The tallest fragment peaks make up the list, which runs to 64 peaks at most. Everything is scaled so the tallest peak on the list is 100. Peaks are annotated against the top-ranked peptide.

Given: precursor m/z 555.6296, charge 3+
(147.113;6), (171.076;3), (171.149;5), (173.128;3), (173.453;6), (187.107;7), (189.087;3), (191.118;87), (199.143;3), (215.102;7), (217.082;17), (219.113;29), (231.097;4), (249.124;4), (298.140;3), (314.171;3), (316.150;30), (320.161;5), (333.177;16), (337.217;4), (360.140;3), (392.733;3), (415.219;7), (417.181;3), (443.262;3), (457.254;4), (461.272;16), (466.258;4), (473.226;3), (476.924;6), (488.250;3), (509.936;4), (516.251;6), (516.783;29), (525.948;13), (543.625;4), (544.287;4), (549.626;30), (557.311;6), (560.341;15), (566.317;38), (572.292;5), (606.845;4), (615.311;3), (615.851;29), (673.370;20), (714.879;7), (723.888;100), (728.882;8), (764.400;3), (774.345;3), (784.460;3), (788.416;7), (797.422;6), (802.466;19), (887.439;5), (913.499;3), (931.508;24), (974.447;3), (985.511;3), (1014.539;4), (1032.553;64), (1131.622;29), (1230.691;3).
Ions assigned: 147.113 (y1) | 333.177 (y3) | 461.272 (y4) | 560.341 (y5) | 337.217 (y6^2+) | 802.466 (y7) | 931.508 (y8) | 466.258 (y8^2+) | 1032.553 (y9) | 516.783 (y9^2+) | 1131.622 (y10) | 566.317 (y10^2+) | 1230.691 (y11) | 615.851 (y11^2+) | 673.370 (y12^2+) | 723.888 (y13^2+) | 797.422 (y14^2+) | 219.113 (b2) | 320.161 (b3) | 316.150 (y3-NH3) | 443.262 (y4-H2O) | 784.460 (y7-H2O) | 392.733 (y7-H2O^2+) | 913.499 (y8-H2O) | 457.254 (y8-H2O^2+) | 1014.539 (y9-H2O) | 557.311 (y10-H2O^2+) | 606.845 (y11-H2O^2+) | 714.879 (y13-H2O^2+) | 788.416 (y14-H2O^2+) | 417.181 (b4-H2O) | 615.311 (b6-H2O) | 974.447 (b9-H2O) | 191.118 (a2) | 549.626 (precursor-H2O^3+) | 171.149 (int VV-CO) | 187.107 (int DV-CO) | 189.087 (int TD-CO) | 199.143 (int VV) | 215.102 (int DV) | 217.082 (int TD) | 231.097 (int TE) | 249.124 (int FT) | 314.171 (int DVV) | 360.140 (int TEE) | 415.219 (int TDVV) | 473.226 (int TEEL)
Proposed peptide: AFTDVVTEELVKGEK
Match confidence: 0.99
Mods: none
Monoisotopic mass: 1663.8669 Da
Precursor error: +0.1 ppm
Backbone bonds with an ion: 13 of 14
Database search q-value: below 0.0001
Source protein: DNA-binding protein HU (hup, C0DBJ4)
Location: 27-41
Protein's organism: [Clostridium] asparagiforme
Order taken from the database: G13-E14

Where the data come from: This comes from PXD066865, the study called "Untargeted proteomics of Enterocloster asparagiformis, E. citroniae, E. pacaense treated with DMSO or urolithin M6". Recorded for this sample: material: cell lysate; treatment: vehicle (DMSO); time: 4 h. The proteins were cleaved with trypsin. The data come from Orbitrap Fusion.